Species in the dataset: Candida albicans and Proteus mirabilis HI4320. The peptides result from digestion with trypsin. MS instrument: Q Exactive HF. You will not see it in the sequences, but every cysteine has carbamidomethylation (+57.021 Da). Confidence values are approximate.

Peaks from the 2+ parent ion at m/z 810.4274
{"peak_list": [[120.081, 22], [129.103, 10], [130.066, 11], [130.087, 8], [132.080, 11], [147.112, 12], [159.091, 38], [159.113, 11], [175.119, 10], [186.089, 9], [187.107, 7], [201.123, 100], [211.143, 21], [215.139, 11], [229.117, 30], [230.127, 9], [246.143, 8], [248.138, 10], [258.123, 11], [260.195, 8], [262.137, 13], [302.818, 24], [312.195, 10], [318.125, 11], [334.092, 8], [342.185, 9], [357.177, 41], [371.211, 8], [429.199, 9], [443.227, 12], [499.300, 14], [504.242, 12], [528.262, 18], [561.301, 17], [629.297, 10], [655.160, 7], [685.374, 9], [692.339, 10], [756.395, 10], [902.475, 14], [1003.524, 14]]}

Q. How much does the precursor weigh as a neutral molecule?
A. 1618.840 Da, calculated as (m/z − 1.00728) × 2.

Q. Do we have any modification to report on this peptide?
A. Negative.

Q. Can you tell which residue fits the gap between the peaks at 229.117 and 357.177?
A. Taking the difference yields 128.060, in agreement with glutamine (Q), residue mass 128.059.

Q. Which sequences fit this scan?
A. DIQFITPLMWLDK (high, 99%)

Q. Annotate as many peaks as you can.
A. 147.112 -> y1, 262.137 -> y2, 561.301 -> y4, 692.339 -> y5, 902.475 -> y7, 1003.524 -> y8, 229.117 -> b2, 357.177 -> b3, 504.242 -> b4, 129.103 -> y1-18, 130.087 -> y1-17, 443.227 -> y7-17(2+), 201.123 -> a2, 211.143 -> PL internal, 215.139 -> IT internal, 318.125 -> MW internal, 342.185 -> PLM internal, 528.262 -> PLMW internal, 120.081 -> F immonium, 159.091 -> W immonium